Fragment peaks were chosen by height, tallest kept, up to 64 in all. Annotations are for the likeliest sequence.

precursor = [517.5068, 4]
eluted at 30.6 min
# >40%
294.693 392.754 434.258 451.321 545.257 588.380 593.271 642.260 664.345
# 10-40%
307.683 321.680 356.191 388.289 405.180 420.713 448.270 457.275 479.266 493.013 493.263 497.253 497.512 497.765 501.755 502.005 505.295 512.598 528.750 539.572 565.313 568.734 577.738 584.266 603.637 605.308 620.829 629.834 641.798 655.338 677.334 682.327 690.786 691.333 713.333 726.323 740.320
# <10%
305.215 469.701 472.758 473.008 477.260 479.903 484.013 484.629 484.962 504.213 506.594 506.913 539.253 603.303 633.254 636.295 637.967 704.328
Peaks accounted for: y2^2+ (294.693), cleaved tag (305.215), b3^2+ (321.680), b4-H3PO4^2+ (356.191), y4^2+ (392.754), b4^2+ (405.180), b5-H3PO4^2+ (420.713), b1 (434.258), y5-H2O^2+ (448.270), y1 (451.321), y5^2+ (457.275), b5^2+ (469.701), precursor-H3PO4^4+ (493.013), precursor-H3PO4^4+ iso1 (493.263), b6-H2O^2+ (504.213), b2 (505.295), b7-H3PO4^2+ (528.750), b11^3+ (539.572), y11^3+ (545.257), y7^2+ (565.313), b7-H2O^2+ (568.734), b7^2+ (577.738), y2 (588.380), b8-H3PO4^2+ (593.271), y8-H2O^2+ (620.829), y8^2+ (629.834), b8-H2O^2+ (633.254), b9-H3PO4^2+ (641.798), b8^2+ (642.260), y9-H3PO4^2+ (664.345), b9^2+ (690.786), b10-H3PO4^2+ (691.333), y9-H2O^2+ (704.328), y9^2+ (713.333), b10^2+ (740.320)
Assignment: [TMTpro]-EAHS[Phospho]ESEEPVHK[TMTpro]
Posterior probability: 99%
Modified residues: a TMTpro tag on the N-terminus, phosphorylation on S4 and a TMTpro tag on K12 | Elemental formula: C73[13C]14H138N19[15N]4O32P | Error: +0.7 ppm | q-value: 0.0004 | Precursor neutral mass: 2065.998 Da

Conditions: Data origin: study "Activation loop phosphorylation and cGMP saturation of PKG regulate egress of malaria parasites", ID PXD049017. The sample derives from Plasmodium falciparum 3D7. The study examines how stimulation loop phosphorylation (T695) and cGMP binding regulate the Plasmodium falciparum cGMP-dependent protein kinase PKG during egress. Schizonts from a PKG-GFP control line and rapamycin-treated T695A and T695E mutant lines were synchronised with compound 2, released for 15 minutes, and profiled by TMTpro 18-plex phosphoproteomics. All conditions are mixed in each run. Sample conditions: strain: 3D7; material: schizonts; treatment: compound 2 for 2 h then washout for 15 min; extract: phosphopeptides (SMOAC TiO2 and Fe-NTA), high pH reversed-phase fraction; tmt mix: PKG-GFP control, pkg T695A and pkg T695E lines (rapamycin treated), 3 biological x 2 technical replicates; fraction: 4. Proteolysis: trypsin. These are CID spectra acquired on Orbitrap Eclipse.